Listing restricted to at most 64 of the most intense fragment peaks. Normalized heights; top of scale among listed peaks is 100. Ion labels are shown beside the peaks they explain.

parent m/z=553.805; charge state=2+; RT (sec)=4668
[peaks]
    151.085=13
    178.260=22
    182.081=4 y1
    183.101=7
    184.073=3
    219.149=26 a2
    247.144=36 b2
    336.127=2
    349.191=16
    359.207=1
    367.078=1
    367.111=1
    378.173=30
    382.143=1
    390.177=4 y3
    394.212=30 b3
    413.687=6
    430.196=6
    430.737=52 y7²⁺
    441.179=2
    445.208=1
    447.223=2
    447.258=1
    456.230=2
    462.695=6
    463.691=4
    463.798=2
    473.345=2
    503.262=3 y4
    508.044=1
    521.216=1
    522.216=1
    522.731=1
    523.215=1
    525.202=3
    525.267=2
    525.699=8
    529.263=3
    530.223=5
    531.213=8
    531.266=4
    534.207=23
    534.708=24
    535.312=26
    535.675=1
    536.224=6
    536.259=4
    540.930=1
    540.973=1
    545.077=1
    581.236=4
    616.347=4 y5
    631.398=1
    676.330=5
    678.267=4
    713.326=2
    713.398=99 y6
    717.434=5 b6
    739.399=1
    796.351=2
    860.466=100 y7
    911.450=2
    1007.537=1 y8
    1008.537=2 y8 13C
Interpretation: VFFPLIAHY
Match probability: 99%
Next best: none
Monoisotopic mass: 1105.5961 Da
Matched intensity: 57%
Cleavages seen: 7 of 8
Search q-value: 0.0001
Source protein: Exostosin-like 3 (EXTL3, O43909)

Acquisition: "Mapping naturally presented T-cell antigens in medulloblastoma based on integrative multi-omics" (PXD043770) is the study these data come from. The analysed material came from Homo sapiens. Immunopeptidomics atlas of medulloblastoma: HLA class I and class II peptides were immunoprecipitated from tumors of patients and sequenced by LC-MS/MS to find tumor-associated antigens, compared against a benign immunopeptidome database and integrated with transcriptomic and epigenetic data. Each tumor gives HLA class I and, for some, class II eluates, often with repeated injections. Experimental condition: material: brain tumor tissue; clinical group: medulloblastoma; extract: HLA class I immunoprecipitation (W6/32). The samples were not digested with a protease. Peptides were fragmented with CID and the spectra were recorded on Orbitrap Fusion Lumos.